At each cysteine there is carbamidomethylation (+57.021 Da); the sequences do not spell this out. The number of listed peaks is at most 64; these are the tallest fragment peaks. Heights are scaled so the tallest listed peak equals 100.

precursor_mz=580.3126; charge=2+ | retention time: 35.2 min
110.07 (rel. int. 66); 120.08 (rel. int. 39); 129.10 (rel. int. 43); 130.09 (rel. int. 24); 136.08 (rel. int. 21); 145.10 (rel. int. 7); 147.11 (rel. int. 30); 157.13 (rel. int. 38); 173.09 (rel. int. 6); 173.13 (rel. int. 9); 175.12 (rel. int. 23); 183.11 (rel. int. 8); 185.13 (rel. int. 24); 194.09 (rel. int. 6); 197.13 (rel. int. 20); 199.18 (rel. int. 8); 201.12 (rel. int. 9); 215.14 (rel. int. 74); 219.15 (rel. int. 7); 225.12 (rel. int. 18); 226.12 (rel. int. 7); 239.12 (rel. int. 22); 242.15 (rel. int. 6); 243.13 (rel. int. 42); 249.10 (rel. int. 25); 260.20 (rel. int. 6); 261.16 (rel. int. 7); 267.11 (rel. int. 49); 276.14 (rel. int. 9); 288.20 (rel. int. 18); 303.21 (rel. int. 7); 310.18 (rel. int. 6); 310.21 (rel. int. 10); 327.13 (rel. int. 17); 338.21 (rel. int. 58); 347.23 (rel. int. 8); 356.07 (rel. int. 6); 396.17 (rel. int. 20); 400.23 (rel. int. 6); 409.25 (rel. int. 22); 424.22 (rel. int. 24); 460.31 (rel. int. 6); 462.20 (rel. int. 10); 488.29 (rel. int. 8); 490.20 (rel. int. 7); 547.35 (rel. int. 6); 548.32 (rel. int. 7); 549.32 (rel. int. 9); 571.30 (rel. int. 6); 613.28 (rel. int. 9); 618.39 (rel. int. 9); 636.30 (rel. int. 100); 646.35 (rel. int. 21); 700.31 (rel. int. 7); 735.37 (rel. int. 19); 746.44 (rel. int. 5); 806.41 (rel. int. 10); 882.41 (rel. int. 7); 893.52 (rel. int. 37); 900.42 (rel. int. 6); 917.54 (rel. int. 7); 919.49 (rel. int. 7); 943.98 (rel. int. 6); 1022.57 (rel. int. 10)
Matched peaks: 110.07 is immonium H, 120.08 is immonium F, 129.10 is y1-H2O, 130.09 is y1-NH3, 147.11 is y1, 239.12 is a2, 249.10 is b2-H2O, 260.20 is y2, 267.11 is b2, 347.23 is y3, 396.17 is b3-H2O, 460.31 is y4, 547.35 is y5, 571.30 is precursor-H2O²⁺, 613.28 is b5, 618.39 is y6, 700.31 is b6, 746.44 is y7, 882.41 is b8-H2O, 893.52 is y8, 900.42 is b8, 1022.57 is y9
Putative peptide: HEFQASLSLK, 0.99
Modifications: none
Error: +6.3 ppm
Bonds covered: 9 of 9
From protein: piRNA biogenesis protein EXD1 (EXD1, Q8NHP7)
Location: 435-444
Taxon: Homo sapiens
Neutral mass: 1158.611 Da
Order not shown by the fragments: none

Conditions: The material is from Homo sapiens. Digested with trypsin. Fragmentation method: HCD.